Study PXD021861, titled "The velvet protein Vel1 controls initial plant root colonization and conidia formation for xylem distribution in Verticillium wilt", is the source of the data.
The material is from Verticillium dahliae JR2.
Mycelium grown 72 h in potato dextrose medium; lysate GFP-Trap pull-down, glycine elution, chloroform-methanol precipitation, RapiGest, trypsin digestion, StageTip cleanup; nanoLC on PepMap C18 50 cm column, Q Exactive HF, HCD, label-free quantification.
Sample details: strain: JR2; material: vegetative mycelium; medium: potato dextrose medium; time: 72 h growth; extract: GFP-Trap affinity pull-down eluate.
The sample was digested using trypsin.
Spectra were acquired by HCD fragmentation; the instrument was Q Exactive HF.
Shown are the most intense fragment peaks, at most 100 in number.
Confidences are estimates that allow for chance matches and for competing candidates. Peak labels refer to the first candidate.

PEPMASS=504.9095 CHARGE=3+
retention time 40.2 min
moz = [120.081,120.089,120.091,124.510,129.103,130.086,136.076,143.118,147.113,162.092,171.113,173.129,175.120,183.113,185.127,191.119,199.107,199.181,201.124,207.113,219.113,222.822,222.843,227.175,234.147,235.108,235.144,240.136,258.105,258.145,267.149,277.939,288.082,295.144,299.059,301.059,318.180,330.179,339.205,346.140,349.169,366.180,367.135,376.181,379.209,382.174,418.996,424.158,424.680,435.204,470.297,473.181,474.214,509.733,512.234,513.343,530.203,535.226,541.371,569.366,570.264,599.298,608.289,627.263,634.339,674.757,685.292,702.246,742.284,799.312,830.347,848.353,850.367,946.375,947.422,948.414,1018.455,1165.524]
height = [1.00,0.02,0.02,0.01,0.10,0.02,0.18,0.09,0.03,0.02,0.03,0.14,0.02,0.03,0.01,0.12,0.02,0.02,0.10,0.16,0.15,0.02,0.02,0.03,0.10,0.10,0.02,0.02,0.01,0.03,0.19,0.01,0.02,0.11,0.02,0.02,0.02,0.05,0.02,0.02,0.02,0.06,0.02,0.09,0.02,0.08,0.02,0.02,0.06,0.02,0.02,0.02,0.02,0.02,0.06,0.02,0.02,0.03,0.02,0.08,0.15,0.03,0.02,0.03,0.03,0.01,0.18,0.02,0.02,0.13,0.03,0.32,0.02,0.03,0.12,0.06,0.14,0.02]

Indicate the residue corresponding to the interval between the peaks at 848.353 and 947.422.
The residue mass of valine (V) is 99.068, which matches the gap of 99.069.

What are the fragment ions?
imm F (120.081) | y(8) (848.353) | internal FF-CO (267.149) | y(7) (685.292) | imm Y (136.076) | internal SF-CO (207.113) | internal FA (219.113) | y(6) (570.264) | y(10) (1018.455) | a(2) (173.129) | y(9) (947.422) | internal FA-CO (191.119) | internal FF (295.144) | b(2) (201.124) | y(1)-H2O (129.103) | internal SF (235.108) | internal AV-CO (143.118) | y(4) (376.181) | internal SFF (382.174) | internal FFA (366.180) | y(8)++ (424.680) | b(3)-H2O (330.179) | y(8)-H2O (830.347) | y(1) (147.113) | internal AV (171.113) | b(2)-H2O (183.113) | y(11) (1165.524) | y(1)-NH3 (130.086) | y(10)++ (509.733) | internal FAV (318.180) | internal DGHG (367.135) | internal YDGH (473.181) | y(9)++ (474.214)

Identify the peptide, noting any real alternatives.
LSFFAVYDGHGGDK
Conf.: secure
Runners-up: none close

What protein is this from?
Protein phosphatase 2C homolog 2 (BJF96_g7015, A0AA44WI51), residues 61 to 74; the same sequence is also encoded elsewhere (other genes: 1).

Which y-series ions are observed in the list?
y1, y4, y6, y7, y8, y9, y10 and y11.

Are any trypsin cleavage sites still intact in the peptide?
Missed cleavages: none.

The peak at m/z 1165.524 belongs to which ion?
Peak at m/z 1165.524, assigned y(11): the last 11 residues (FAVYDGHGGDK), charge 1+.